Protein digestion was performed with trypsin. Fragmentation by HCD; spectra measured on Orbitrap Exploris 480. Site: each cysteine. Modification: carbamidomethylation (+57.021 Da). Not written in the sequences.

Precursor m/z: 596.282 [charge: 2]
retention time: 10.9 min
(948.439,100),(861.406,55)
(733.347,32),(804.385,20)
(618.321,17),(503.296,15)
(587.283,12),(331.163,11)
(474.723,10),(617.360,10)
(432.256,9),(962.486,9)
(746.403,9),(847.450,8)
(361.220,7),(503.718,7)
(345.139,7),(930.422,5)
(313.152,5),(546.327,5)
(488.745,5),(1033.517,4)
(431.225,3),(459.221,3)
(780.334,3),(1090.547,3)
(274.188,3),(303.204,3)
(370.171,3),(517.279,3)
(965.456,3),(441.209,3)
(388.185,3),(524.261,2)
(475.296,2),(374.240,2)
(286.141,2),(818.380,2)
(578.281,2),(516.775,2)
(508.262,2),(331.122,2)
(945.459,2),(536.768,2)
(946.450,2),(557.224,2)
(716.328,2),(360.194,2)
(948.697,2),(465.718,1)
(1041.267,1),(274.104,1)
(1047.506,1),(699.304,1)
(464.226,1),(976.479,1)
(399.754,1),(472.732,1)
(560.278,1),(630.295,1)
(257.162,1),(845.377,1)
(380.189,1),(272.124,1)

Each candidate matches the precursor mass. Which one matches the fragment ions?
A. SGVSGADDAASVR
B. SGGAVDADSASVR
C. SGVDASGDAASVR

A, which is SGVSGADDAASVR.

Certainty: 99%
Peak identities: y2+ at 274.19, y3+ at 361.22, y4+ at 432.26, y5+ at 503.30, y6+ at 618.32, y7+ at 733.35, y8+ at 804.39, y9+ at 861.41, y10+ at 948.44, y10++ at 474.72, y11+ at 1047.51, y11++ at 524.26, b4+ at 331.16, b5+ at 388.19, b6+ at 459.22, y2-NH3+ at 257.16, y7-NH3+ at 716.33, y10-H2O+ at 930.42, y10-H2O++ at 465.72, b4-H2O+ at 313.15, b5-H2O+ at 370.17, b6-H2O+ at 441.21, a6+ at 431.23, precursor-H2O++ at 587.28, int SGAD at 331.12, int DAAS at 345.14